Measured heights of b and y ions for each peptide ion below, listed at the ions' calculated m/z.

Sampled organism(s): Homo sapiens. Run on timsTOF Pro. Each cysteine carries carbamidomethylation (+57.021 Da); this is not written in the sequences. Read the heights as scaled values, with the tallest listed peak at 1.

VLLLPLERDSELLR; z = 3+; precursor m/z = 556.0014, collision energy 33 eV
> (326.244, 0.51) b3
> (401.287, 0.43) y3
> (509.270, 0.31) y8++
> (565.812, 0.55) y9++
> (614.338, 0.72) y10++
> (617.362, 0.26) y5
> (670.880, 0.42) y11++
> (727.422, 1.00) y12++
> (732.389, 0.31) y6
> (783.964, 0.41) y13++

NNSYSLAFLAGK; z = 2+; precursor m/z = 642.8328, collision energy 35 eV
> (316.125, 0.35) b3
> (479.188, 0.82) b4
> (535.324, 0.80) y5
> (606.361, 0.64) y6
> (719.445, 1.00) y7
> (806.477, 0.62) y8
> (969.540, 0.84) y9
> (1056.572, 0.49) y10

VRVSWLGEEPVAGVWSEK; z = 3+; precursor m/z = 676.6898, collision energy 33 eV
> (355.245, 0.68) b3
> (363.187, 1.00) y3
> (486.761, 0.65) y9++
> (549.267, 0.47) y4
> (577.304, 0.30) b10++
> (628.357, 0.31) b5
> (705.357, 0.40) y6
> (741.441, 0.39) b6
> (776.394, 0.50) y7
> (798.462, 0.53) b7
> (875.462, 0.27) y8
> (927.505, 0.37) b8
> (972.515, 0.40) y9
> (1056.547, 0.88) b9

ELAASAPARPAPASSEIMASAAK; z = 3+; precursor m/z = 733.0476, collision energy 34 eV
> (243.134, 0.36) b2
> (314.171, 0.39) b3
> (454.231, 0.35) y9++
> (472.240, 0.56) b5
> (578.297, 0.27) y6
> (665.837, 0.53) y14++
> (691.381, 0.48) y7
> (743.888, 0.55) y15++
> (827.933, 1.00) y17++
> (863.451, 0.62) y18++
> (906.967, 0.61) y19++
> (907.455, 0.51) y9
> (942.486, 0.52) y20++
> (978.004, 0.80) y21++

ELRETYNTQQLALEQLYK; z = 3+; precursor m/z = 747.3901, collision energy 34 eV
> (453.719, 0.94) b7++
> (528.278, 0.67) b4
> (551.319, 0.34) y4
> (553.316, 0.69) y9++
> (568.273, 1.00) b9++
> (632.302, 0.86) b10++
> (680.361, 0.66) y5
> (792.389, 0.66) b6
> (793.445, 0.53) y6
> (864.483, 0.50) y7
> (906.432, 0.15) b7
> (909.455, 0.63) b15++
> (977.567, 0.40) y8
> (1007.479, 0.75) b8
> (1105.625, 0.54) y9
> (1233.684, 0.08) y10
> (1334.731, 0.40) y11

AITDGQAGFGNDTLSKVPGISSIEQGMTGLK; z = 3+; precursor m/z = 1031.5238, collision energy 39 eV
> (418.266, 1.00) y4
> (586.283, 0.66) b6
> (657.320, 0.65) b7
> (709.371, 0.69) y14++
> (714.342, 0.47) b8
> (788.884, 0.81) b16++
> (838.418, 0.73) b17++
> (861.410, 0.77) b9
> (863.429, 0.47) y8
> (971.997, 0.32) b20++
> (1088.070, 0.73) y21++
> (1115.571, 0.98) b23++
> (1116.581, 0.23) y22++
> (1150.577, 0.15) y11
> (1190.115, 0.40) y23++
> (1218.626, 0.60) y24++
> (1254.144, 0.67) y25++
> (1263.661, 0.60) y12
> (1346.684, 0.53) y27++
> (1417.736, 0.06) y14
> (1644.899, 0.06) y16

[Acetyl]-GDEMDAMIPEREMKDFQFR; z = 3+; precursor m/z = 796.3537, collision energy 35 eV
> (344.109, 0.38) b3
> (475.149, 0.26) b4
> (590.176, 0.25) b5
> (597.314, 0.11) y4
> (661.213, 0.27) b6
> (693.335, 0.46) y10++
> (712.341, 0.29) y5
> (741.862, 1.00) y11++
> (798.404, 0.27) y12++
> (838.360, 0.04) b14++
> (840.436, 0.09) y6
> (863.924, 0.22) y13++
> (899.442, 0.36) y14++
> (956.956, 0.60) y15++
> (1022.476, 0.45) y16++
> (1086.997, 0.28) y17++

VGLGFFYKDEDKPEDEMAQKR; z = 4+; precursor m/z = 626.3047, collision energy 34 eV
> (303.214, 0.67) y2
> (502.310, 0.79) y4
> (552.261, 0.54) y9++
> (616.309, 0.78) y10++
> (633.350, 0.40) y5
> (762.393, 0.54) y6
> (795.857, 1.00) y13++
> (859.904, 0.50) y14++
> (877.420, 0.33) y7
> (941.436, 0.50) y15++
> (1000.951, 0.53) b17++
> (1006.462, 0.32) y8
> (1103.515, 0.44) y9
> (1117.015, 0.54) y18++

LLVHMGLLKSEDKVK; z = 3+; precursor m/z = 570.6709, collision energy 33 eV
> (374.276, 0.90) y3
> (558.835, 0.83) y10++
> (594.343, 0.47) b5
> (618.346, 0.53) y5
> (624.355, 0.81) y11++
> (651.365, 0.78) b6
> (692.884, 0.83) y12++
> (705.378, 0.54) y6
> (742.419, 1.00) y13++
> (764.449, 0.43) b7
> (782.450, 0.63) b14++
> (798.961, 0.87) y14++
> (833.473, 0.62) y7
> (946.557, 0.53) y8
> (1005.628, 0.64) b9
> (1116.662, 0.73) y10

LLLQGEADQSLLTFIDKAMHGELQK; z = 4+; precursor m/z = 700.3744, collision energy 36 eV
> (468.318, 0.51) b4
> (521.279, 1.00) y9++
> (525.340, 0.55) b5
> (574.320, 0.78) y5
> (578.793, 0.77) y10++
> (708.869, 0.75) y12++
> (711.378, 0.47) y6
> (725.419, 0.51) b7
> (759.393, 0.61) y13++
> (840.446, 0.62) b8
> (842.419, 0.54) y7
> (872.477, 0.57) y15++
> (913.456, 0.39) y8
> (915.993, 0.55) y16++
> (1041.551, 0.18) y9
> (1055.537, 0.60) b10
> (1073.054, 0.69) y19++
> (1156.578, 0.67) y10
> (1166.086, 0.52) y21++
> (1168.621, 0.49) b11

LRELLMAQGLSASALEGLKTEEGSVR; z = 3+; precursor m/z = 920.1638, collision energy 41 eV
> (756.444, 0.41) b6
> (777.374, 0.32) y7
> (827.481, 1.00) b7
> (842.459, 0.39) b16++
> (955.539, 0.45) b8
> (1012.561, 0.47) b9
> (1018.553, 0.17) y9
> (1075.574, 0.07) y10
> (1125.645, 0.26) b10
> (1204.617, 0.60) y11